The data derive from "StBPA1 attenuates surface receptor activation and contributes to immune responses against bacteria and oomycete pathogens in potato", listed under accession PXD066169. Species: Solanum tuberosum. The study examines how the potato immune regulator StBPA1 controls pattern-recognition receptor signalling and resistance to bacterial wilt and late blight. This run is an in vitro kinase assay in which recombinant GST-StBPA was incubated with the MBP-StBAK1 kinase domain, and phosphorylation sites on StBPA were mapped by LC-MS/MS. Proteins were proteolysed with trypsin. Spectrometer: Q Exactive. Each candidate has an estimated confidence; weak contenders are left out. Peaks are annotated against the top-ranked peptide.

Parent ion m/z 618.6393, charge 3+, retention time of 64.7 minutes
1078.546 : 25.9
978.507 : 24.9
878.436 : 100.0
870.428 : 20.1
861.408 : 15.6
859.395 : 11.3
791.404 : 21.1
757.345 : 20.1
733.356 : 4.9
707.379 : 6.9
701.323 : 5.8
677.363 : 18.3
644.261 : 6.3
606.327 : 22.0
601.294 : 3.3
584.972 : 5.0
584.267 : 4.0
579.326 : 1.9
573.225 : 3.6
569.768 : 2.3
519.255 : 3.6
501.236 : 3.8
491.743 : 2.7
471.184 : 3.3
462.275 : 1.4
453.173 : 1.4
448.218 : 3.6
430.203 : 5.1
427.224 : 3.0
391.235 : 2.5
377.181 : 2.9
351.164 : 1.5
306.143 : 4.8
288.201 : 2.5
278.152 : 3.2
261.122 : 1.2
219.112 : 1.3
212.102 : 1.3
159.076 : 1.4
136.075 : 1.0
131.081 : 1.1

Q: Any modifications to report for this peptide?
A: Modifications to report: none.

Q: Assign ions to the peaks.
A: [(278.152, "y2"), (391.235, "y3"), (462.275, "y4"), (606.327, "y6"), (677.363, "y7"), (791.404, "y8"), (878.436, "y9"), (1078.546, "y11"), (159.076, "b2"), (306.143, "b3"), (377.181, "b4"), (448.218, "b5"), (519.255, "b6"), (861.408, "y9-NH3"), (430.203, "b5-H2O"), (859.395, "b9-H2O"), (131.081, "a2"), (219.112, "int(AF)")]

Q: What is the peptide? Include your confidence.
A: SAFAAAEQTVSNAGSAIMK
ID confidence: 0.99
Not ruled out: none found